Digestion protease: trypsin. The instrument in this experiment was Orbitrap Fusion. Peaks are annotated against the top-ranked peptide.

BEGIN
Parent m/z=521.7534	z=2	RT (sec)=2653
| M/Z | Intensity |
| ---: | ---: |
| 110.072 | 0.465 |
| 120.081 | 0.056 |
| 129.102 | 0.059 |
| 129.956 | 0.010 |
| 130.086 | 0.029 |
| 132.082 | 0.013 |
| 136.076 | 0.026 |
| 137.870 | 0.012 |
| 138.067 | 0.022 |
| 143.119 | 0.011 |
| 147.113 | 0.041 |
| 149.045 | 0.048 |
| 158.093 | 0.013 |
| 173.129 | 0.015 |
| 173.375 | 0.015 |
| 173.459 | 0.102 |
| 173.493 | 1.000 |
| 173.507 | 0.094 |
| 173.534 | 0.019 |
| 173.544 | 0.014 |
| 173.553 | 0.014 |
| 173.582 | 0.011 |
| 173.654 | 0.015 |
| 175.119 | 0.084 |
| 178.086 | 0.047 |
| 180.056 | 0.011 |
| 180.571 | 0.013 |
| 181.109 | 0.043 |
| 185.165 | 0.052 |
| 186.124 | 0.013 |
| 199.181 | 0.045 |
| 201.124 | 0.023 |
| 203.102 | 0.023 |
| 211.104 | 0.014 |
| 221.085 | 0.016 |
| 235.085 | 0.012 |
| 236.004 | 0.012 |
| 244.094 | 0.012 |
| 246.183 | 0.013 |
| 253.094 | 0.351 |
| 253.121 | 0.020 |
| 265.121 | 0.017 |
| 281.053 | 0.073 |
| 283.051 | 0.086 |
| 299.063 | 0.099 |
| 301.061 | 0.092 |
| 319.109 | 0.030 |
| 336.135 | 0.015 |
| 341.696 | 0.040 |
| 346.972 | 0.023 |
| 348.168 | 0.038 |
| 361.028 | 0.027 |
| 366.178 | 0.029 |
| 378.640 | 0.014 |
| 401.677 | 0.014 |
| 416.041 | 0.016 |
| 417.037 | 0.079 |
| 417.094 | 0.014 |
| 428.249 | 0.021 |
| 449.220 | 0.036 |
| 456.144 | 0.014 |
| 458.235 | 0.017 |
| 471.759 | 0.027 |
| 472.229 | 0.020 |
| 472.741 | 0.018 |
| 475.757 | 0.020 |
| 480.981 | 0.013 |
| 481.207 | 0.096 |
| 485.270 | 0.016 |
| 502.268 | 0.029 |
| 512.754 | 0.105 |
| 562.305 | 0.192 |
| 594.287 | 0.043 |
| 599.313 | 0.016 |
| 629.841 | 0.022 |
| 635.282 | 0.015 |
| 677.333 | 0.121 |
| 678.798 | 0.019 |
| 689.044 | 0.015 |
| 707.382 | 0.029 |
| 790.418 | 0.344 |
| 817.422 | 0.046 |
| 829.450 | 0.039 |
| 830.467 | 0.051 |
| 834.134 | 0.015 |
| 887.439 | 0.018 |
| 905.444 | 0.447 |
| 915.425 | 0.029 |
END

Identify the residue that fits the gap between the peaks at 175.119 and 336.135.
Observed 161.016, residue mass 161.015, matched to cysteine (C) with carboxymethylation.

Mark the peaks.
- H immonium, 110.07
- y1-NH3, 158.09
- y1, 175.12
- b2-H2O, 235.09
- b2, 253.09
- y2-NH3, 319.11
- y2, 336.14
- b3-H2O, 348.17
- b3, 366.18
- y3, 449.22
- b4, 481.21
- p-H2O²⁺, 512.75
- y4, 562.31
- b5, 594.29
- y5, 677.33
- b6, 707.38
- y6, 790.42
- y7-H2O, 887.44
- y7, 905.44

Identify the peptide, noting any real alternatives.
HDLDLIC(cm)R
Certainty: 0.99